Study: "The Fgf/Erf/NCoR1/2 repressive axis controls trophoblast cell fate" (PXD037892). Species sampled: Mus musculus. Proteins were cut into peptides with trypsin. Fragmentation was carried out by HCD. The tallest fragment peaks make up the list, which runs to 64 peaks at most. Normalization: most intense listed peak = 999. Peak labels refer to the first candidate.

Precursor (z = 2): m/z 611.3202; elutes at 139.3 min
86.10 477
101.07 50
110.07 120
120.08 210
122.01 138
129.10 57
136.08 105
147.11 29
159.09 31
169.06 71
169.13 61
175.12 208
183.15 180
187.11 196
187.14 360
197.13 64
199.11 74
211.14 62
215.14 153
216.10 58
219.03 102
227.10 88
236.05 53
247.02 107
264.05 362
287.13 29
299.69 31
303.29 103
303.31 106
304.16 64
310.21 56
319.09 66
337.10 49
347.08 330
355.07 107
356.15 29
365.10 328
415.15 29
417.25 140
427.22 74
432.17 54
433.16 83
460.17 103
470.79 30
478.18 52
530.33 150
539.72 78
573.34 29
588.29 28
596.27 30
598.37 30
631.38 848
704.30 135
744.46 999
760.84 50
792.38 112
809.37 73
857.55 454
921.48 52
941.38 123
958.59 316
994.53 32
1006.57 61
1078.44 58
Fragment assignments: 175.12 [y1 +R], 304.16 [y2 +E], 417.25 [y3 +I], 530.33 [y4 +L], 631.38 [y5 +T], 744.46 [y6 +I], 857.55 [y7 +L], 958.59 [y8 +T], 264.05 [b2 +C[+45.9877]N], 365.10 [b3 +T], 478.18 [b4 +L], 287.13 [y2-NH3], 470.79 [y8-H2O(2+)], 247.02 [b2-NH3], 347.08 [b3-H2O], 460.17 [b4-H2O], 122.01 [a1], 236.05 [a2], 337.10 [a3], 187.14 [int(TL-CO)], 197.13 [int(TL-H2O)], 215.14 [int(TL)], 216.10 [int(NT)], 86.10 [immonium L/I]
Proposed sequence: C[+45.9877]NTLITLIER [99%]
Modified residues: methylthio (MMTS) blocking on C1
Molecular formula: C51H92N14O16S2
Calculated monoisotopic mass: 1220.6257 Da
Precursor error: +0.1 ppm
Share of listed intensity explained: 66%
Protein match: SWI/SNF-related matrix-associated actin-dependent regulator of chromatin subfamily A member 5 (Smarca5, Q91ZW3)
Organism: Mus musculus
Precursor neutral mass: 1220.626 Da
Order not shown by the fragments: C1-N2